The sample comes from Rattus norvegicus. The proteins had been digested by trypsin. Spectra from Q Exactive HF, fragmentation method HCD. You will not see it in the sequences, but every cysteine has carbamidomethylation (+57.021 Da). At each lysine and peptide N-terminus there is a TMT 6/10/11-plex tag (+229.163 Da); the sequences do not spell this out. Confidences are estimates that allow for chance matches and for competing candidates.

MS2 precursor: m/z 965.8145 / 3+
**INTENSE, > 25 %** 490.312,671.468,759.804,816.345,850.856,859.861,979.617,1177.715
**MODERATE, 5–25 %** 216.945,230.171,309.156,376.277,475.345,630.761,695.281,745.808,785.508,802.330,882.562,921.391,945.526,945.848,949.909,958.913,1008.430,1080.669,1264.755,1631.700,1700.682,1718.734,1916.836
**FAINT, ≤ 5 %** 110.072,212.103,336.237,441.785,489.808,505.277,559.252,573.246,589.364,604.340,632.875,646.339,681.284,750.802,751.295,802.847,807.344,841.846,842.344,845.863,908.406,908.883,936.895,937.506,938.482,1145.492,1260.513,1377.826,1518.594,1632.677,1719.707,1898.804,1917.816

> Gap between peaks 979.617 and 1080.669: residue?
Here the gap is 101.052, a match for threonine (T) with its residue mass of 101.048.

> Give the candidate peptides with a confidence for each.
SNSQCDSHDEEISPTPPNPVVK
Assignment confidence: 0.99
Could also be: n/a

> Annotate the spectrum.
110.07 immonium H; 212.10 int(PN); 230.17 whole tag; 309.16 int(PPN); 336.24 y4²⁺; 376.28 y1; 441.79 y6²⁺; 475.35 y2; 490.31 y7²⁺; 505.28 int(PPNPV); 573.25 b8²⁺; 589.36 y9²⁺; 630.76 b9²⁺; 632.88 y10²⁺; 646.34 b4; 671.47 y4; 695.28 b10²⁺; 750.80 b11-H2O²⁺; 751.30 b11-NH3²⁺; 759.80 b11²⁺; 785.51 y5; 807.34 b12-H2O²⁺; 816.35 b12²⁺; 850.86 b13-H2O²⁺; 859.86 b13²⁺; 882.56 y6; 921.39 b6; 949.91 b15-H2O²⁺; 958.91 b15²⁺; 979.62 y7; 1008.43 b7; 1080.67 y8; 1145.49 b8; 1177.72 y9; 1260.51 b9; 1264.76 y10; 1377.83 y11; 1518.59 b11; 1898.80 b15-H2O; 1916.84 b15